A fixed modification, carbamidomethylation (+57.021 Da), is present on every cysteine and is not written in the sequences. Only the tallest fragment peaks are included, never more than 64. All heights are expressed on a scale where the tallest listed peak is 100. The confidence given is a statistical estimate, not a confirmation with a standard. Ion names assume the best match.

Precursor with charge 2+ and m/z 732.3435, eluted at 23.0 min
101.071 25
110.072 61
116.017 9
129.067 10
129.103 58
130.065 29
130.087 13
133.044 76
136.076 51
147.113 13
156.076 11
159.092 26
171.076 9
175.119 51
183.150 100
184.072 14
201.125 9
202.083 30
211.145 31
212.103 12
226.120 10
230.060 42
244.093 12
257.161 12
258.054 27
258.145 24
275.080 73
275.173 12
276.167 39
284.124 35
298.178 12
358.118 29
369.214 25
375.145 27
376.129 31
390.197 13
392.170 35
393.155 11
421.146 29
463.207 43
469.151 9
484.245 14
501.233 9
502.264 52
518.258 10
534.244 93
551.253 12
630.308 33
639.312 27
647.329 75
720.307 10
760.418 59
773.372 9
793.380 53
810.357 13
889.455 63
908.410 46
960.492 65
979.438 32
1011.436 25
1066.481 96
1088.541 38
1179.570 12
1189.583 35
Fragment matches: y1 (175.119), y3 (392.170), y4 (463.207), y5 (534.244), y6 (647.329), y7 (760.418), y8 (889.455), y9 (960.492), y10 (1088.541), y11 (1189.583), b2 (275.080), b3 (376.129), y3-NH3 (375.145), y6-NH3 (630.308), b2-NH3 (258.054), b3-H2O (358.118), a1 (133.044), internal AG (129.067), imm(Q) (101.071)
Candidate: CNTQAELLAAGCR [0.99]
Modifications: only the fixed ones | Formula: C57H98N20O21S2 | Calculated monoisotopic mass: 1462.6657 Da | Error: +4.6 ppm | Bonds covered: 10 of 12 | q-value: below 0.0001 | Protein match: Integrin beta-4 (Itgb4, A2A863) | Protein positions: 62-74 | Precursor neutral mass: 1462.672 Da | Order not shown by the fragments: C1-N2, G11-C12

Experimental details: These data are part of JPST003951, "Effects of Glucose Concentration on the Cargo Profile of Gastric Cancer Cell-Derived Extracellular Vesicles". The biological source of the sample is Mus musculus. Sample details: strain: GAN-KP gastric cancer cells; material: extracellular vesicles from conditioned medium. The protein sample was treated with trypsin for digestion. Acquired on Q Exactive.